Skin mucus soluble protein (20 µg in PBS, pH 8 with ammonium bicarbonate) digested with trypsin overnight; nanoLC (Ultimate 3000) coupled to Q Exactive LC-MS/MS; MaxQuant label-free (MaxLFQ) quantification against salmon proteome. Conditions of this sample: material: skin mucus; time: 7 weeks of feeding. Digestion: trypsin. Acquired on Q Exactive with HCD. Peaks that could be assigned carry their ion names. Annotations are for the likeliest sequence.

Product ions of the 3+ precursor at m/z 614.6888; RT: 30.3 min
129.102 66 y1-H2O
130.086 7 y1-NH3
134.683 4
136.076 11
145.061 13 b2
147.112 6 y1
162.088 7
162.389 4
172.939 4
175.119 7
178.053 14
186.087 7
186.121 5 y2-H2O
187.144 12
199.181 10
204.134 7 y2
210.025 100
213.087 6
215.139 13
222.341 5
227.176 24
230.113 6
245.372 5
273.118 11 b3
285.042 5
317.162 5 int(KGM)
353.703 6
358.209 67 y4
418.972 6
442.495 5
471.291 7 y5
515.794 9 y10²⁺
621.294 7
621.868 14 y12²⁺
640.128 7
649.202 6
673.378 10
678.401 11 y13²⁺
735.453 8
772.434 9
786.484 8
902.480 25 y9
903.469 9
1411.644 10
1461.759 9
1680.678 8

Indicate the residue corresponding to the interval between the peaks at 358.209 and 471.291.
Measured gap 113.082 versus residue mass 113.084: a match to leucine or isoleucine (L/I).

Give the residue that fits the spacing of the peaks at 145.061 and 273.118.
That is a gap of 128.057, so it matches glutamine (Q) (residue mass 128.059).

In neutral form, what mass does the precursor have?
1841.045 Da, obtained as 3 × (m/z − 1.00728).

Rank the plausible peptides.
- SGQTLIIVKGMKDIPGGK	99%

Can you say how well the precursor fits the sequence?
By calculation the m/z is 614.6888, which means an error of +0.1 ppm.

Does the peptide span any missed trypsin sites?
2 left uncut: after K9 and K12.

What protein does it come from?
Profilin (LOC123728780, A0ABM3DFU5), residues 109 to 126 (other genes whose proteins hold it: 1).